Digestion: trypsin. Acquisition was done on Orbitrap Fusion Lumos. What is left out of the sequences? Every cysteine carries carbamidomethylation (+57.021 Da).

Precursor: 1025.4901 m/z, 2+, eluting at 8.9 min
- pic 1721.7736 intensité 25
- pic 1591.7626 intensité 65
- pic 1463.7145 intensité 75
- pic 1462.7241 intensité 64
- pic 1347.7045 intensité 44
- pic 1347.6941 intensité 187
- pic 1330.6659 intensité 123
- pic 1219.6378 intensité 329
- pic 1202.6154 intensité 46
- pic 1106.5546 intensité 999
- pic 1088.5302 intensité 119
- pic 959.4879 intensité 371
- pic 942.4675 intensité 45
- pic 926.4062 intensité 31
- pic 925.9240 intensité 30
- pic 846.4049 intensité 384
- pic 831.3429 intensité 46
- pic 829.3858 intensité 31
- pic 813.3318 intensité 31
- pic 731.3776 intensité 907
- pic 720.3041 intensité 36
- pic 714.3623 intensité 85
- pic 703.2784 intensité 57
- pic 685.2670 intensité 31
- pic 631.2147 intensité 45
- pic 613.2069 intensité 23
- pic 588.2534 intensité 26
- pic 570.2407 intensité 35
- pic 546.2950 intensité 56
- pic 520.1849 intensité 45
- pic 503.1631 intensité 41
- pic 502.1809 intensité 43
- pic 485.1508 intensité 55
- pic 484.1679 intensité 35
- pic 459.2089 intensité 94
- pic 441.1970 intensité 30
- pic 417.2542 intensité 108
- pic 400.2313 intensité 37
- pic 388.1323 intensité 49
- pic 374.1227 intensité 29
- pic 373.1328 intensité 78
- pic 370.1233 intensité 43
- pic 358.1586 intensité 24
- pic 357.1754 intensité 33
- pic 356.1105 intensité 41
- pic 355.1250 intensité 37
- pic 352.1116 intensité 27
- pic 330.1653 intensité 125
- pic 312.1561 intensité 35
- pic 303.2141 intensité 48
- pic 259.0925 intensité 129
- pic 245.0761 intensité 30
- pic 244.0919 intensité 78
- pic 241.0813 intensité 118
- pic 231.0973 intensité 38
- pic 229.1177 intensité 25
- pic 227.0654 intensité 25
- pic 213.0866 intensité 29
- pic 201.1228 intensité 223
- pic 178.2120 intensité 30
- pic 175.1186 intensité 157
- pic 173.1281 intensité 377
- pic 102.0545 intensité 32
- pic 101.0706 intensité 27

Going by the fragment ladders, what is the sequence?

With a charge of 2+, the precursor at m/z 1025.4901 amounts to 2048.966 Da as a neutral molecule.

y fragments, read from the C-terminus, starting with one water and one proton (19.018):
y1 175.1186: +156.1008 = R
y2 303.2141: +128.0955 = K
y3 417.2542: +114.0401 = N
y4 546.2950: +129.0408 = E
y6 731.3776: +185.0826 = a gap, perhaps A + N, or G + Q
y7 846.4049: +115.0273 = D
y8 959.4879: +113.0830 = L/I
y9 1106.5546: +147.0667 = F
y10 1219.6378: +113.0832 = L/I
y11 1347.7045: +128.0667 = Q
y12 1462.7241: +115.0196 = D
y13 1591.7626: +129.0385 = E
From: last y ion; to: whole peptide (MH+); difference: 458.21 = residues not identified by this step

b ions read from the N-terminal end; the starting point is a proton (1.007):
b2 201.1228: +200.1155 = a gap, perhaps L/I + S, or T + V
b3 330.1653: +129.0425 = E
b4 459.2089: +129.0436 = E
b5 588.2534: +129.0445 = E
b6 703.2784: +115.0250 = D
b7 831.3429: +128.0645 = Q

Sequence with mass gaps: (200.1155 Da)EEEDQLFLD(185.0826 Da)ENKR. Each L may be isoleucine.

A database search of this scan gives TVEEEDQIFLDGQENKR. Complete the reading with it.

The gap of 200.1155 is TV, calculated 200.116.
The gap of 185.0826 is GQ, calculated 185.080.
Calculated mass 2048.965 Da; observed 2048.966 Da.

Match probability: 99%
Marked peaks: y9 1106.5546 | y6 731.3776 | y7 846.4049 | a2 173.1281 | y8 959.4879 | y10 1219.6378 | b2 201.1228 | y1 175.1186 | EE internal 259.0925 | b3 330.1653 | y11-NH3 1330.6659 | y9-H2O 1088.5302 | EE-H2O internal 241.0813 | y3 417.2542 | b4 459.2089 | y6-NH3 714.3623 | DQ internal 244.0919 | EDQ internal 373.1328 | y13 1591.7626 | y12 1462.7241 | b6 703.2784 | y4 546.2950 | EEE internal 388.1323 | y2 303.2141 | y10-NH3 1202.6154 | b7 831.3429 | y8-NH3 942.4675 | y11 1347.7045 | EEE-H2O internal 370.1233 | EEED internal 503.1631 | EE-CO internal 231.0973 | y3-NH3 400.2313 | EDQ-H2O internal 355.1250 | b5-H2O 570.2407 | b3-H2O 312.1561 | DQI internal 357.1754 | immonium E 102.0545 | y7-NH3 829.3858 | b7-H2O 813.3318 | b6-H2O 685.2670 | b8-H2O 926.4062 | b4-H2O 441.1970 | ED internal 245.0761 | immonium Q 101.0706 | b5 588.2534 | VE internal 229.1177 | ED-H2O internal 227.0654 | VEE internal 358.1586